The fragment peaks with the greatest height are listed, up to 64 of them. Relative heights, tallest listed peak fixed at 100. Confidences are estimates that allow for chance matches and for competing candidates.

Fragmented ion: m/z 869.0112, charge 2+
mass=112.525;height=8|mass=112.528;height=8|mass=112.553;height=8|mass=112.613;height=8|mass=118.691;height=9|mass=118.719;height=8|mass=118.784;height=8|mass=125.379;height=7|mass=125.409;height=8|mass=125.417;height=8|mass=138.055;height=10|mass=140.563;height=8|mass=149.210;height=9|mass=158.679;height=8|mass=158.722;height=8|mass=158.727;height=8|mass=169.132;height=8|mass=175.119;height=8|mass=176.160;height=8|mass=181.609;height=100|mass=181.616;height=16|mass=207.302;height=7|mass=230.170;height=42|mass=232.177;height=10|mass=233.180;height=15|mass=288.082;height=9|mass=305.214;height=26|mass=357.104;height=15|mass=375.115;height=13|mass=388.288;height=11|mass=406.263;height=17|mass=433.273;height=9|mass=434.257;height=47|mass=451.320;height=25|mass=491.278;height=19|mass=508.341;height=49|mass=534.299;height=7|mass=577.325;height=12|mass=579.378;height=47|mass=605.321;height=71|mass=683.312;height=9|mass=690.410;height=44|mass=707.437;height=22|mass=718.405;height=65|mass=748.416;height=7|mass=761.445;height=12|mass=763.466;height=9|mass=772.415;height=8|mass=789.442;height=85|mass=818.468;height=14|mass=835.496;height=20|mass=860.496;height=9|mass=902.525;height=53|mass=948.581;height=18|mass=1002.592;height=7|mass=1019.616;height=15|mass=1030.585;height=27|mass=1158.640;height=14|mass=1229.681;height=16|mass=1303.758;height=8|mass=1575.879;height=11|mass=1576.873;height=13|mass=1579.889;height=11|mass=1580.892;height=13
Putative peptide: [+304.2071]-EGNLAIQQAGK[+304.2071]
Estimated probability: 99%
PTMs: a TMTpro tag on the N-terminus and a TMTpro tag on K11; Elemental formula: C63[13C]14H131N17[15N]4O23; Calculated monoisotopic mass: 1736.0078 Da; Bonds covered: 10 of 10; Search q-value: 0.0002; Source protein: Procollagen C-endopeptidase enhancer 2 (PCOLCE2, Q9UKZ9); Species: Homo sapiens
Interpreted peaks:
305.214 intact tag
406.263 a1
434.257 b1
451.320 y1
491.278 b2
508.341 y2
577.325 a3
579.378 y3
605.321 b3
690.410 y4-NH3
707.437 y4
718.405 b4
761.445 a5
772.415 b5-NH3
789.442 b5
818.468 y5-NH3
835.496 y5
860.496 prec-NH3²⁺
902.525 b6
948.581 y6
1002.592 y7-NH3
1019.616 y7
1030.585 b7
1158.640 b8
1229.681 b9
1303.758 y10

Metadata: Origin (species): Homo sapiens. Recorded for this sample: material: Merkel cell carcinoma cells. The peptides come from proteins digested with trypsin. Peptides were fragmented with HCD and the spectra were recorded on Orbitrap Eclipse.